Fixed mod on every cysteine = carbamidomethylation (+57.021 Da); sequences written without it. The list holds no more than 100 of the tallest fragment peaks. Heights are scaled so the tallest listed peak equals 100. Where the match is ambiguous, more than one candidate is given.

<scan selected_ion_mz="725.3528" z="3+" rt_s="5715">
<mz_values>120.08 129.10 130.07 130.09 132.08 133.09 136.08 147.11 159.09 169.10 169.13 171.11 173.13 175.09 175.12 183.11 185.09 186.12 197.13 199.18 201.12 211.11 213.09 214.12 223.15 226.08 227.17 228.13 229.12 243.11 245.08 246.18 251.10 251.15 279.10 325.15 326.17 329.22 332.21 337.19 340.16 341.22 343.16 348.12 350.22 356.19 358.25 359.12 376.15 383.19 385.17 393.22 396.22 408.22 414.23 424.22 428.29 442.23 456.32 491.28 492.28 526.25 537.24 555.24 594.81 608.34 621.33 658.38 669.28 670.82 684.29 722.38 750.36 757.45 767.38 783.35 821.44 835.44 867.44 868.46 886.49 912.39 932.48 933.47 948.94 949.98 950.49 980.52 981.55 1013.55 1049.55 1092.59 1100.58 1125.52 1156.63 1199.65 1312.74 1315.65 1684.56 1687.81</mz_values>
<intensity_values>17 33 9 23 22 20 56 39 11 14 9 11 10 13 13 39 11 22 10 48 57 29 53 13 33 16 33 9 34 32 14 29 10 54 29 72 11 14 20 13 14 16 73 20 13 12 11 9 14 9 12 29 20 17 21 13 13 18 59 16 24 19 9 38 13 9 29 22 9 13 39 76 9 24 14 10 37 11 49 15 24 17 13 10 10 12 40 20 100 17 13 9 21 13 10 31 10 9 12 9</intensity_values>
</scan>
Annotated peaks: no ion series assigned
Proposed peptides: no peptide assigned
Observed mass: 2173.037 Da

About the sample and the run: Digested with trypsin. Which instrument and fragmentation? Q Exactive and HCD.